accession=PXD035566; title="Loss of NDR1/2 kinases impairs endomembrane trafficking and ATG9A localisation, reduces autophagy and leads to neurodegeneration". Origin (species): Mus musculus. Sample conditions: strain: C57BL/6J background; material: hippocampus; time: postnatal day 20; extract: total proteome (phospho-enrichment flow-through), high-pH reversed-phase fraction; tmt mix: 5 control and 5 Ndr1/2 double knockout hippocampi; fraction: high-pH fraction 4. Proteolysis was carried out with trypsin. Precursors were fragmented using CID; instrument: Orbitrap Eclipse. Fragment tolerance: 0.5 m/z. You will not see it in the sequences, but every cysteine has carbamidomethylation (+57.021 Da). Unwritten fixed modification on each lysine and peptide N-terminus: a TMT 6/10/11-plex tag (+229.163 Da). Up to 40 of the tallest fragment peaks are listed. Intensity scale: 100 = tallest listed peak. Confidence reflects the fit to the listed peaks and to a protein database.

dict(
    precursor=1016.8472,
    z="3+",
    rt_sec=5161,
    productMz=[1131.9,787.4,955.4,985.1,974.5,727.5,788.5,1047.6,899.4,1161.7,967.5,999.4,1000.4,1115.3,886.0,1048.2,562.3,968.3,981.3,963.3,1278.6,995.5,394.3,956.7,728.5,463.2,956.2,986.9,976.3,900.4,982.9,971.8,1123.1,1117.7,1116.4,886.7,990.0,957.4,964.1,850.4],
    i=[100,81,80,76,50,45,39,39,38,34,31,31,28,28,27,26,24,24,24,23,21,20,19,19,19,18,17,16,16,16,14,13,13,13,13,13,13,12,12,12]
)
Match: RLLDGDEGPNTGGMGAYCPAPQVSK
Conf.: fairly high
Theoretical neutral mass: 3047.5210 Da
Intensity explained: 62%
Cleavages seen: 10 of 24
Source protein: Trifunctional purine biosynthetic protein adenosine-3 (Gart, Q64737)
Species: Mus musculus
Stretches of unproven order: R1-D4, G5-D6, E7-G8, P9-G15, P19-A20, P21-Q22, S24-K25
Fragment annotation: [(394.3, "y5++"), (463.2, "y2"), (562.3, "y3"), (727.5, "b4"), (728.5, "b4 isotope"), (787.4, "y5"), (788.5, "y5 isotope"), (850.4, "b15++"), (886.0, "b16++"), (899.4, "b6"), (900.4, "b6 isotope"), (955.4, "y7"), (956.2, "y7 isotope"), (967.5, "b17++"), (982.9, "y17++"), (1047.6, "b18++"), (1115.3, "y8"), (1116.4, "y8 isotope"), (1131.9, "b20++"), (1161.7, "y21++"), (1278.6, "y9")]